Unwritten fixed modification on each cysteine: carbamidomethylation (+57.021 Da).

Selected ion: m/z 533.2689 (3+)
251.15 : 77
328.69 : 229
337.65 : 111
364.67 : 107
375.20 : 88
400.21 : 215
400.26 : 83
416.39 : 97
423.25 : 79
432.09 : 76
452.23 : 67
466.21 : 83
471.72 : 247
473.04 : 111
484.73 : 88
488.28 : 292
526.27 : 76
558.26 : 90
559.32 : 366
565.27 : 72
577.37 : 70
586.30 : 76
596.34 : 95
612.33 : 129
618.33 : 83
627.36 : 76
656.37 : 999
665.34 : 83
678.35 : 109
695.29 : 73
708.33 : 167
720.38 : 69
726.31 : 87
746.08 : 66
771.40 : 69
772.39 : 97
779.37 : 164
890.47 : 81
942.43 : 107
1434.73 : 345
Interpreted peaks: 375.20 (y3 +AER) | 488.28 (y4 +L) | 559.32 (y5 +A) | 656.37 (y6 +P) | 328.69 (y6^2+) | 771.40 (y7 +D) | 1434.73 (y13) | 364.67 (b6^2+) | 942.43 (b8 +VD) | 471.72 (b8^2+) | 251.15 (int. LH)
Peptide: YAELHNVDPALAER - 99%
Bonds covered: 7 of 13 | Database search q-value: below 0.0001 | Protein match: histidine kinase (CCNA_00879, A0A0H3C6I8) | Species: Caulobacter vibrioides | Precursor neutral mass: 1596.785 Da | Order taken from the database: A2-N6, A12-R14

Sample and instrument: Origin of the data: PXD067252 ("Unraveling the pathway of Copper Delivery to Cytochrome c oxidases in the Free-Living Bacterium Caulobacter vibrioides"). Species: Caulobacter vibrioides NA1000. Sample details: strain: NA1000; material: whole cells. Proteins were subjected to digestion with trypsin. Source instrument: timsTOF Pro.